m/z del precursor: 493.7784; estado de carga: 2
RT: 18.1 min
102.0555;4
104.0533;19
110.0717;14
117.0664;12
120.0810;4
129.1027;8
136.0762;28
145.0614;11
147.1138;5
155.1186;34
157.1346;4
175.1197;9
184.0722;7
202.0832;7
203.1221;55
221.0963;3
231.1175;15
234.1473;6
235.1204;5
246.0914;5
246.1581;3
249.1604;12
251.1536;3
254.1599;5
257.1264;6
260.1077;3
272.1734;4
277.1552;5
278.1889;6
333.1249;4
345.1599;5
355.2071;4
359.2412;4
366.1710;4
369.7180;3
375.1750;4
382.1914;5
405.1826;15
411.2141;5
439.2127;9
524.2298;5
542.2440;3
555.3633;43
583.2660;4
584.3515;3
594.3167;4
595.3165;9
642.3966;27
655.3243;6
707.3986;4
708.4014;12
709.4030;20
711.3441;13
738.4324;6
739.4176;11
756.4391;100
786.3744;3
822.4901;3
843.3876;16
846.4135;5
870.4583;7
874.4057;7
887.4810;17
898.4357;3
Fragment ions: y7 at 756.4391, a2 at 203.1221, y5 at 555.3633, y6 at 642.3966, M immonium at 104.0533, y8 at 887.4810, b2 at 231.1175, y7-NH3 at 739.4176, y1 at 175.1197, NS-H2O internal at 184.0722, NS internal at 202.0832, y8-NH3 at 870.4583, y5(2+) at 278.1889, y7-H2O at 738.4324, MN internal at 246.0914, b3 at 345.1599, y3 at 359.2412, MNS internal at 333.1249, y2 at 246.1581, y7-H2O(2+) at 369.7180
Interpretation: VMNSPVLAR
Reliability: near certain, 99%
Modifications: none | Monoisotopic mass: 985.5379 Da | Matched intensity: 51% | Cleavages seen: 7 of 8 | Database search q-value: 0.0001 | Protein match: Phosphoglucosamine mutase (glmM, A0A1M6E4G1) | Residues: 391-399 | Neutral mass: 985.542 Da | Order not shown by the fragments: P5-V6

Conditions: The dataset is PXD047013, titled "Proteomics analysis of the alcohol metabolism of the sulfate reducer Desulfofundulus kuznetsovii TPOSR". Material from Desulfofundulus sp. TPOSR was analysed. Experimental condition: strain: TPOSR (DSM 110707); genome: GCF_011393055.1; material: cells; treatment: lactate (20 mM) as electron donor; time: mid-exponential phase. Protease used: trypsin. MS instrument: Orbitrap Exploris 480 | fragmentation: HCD.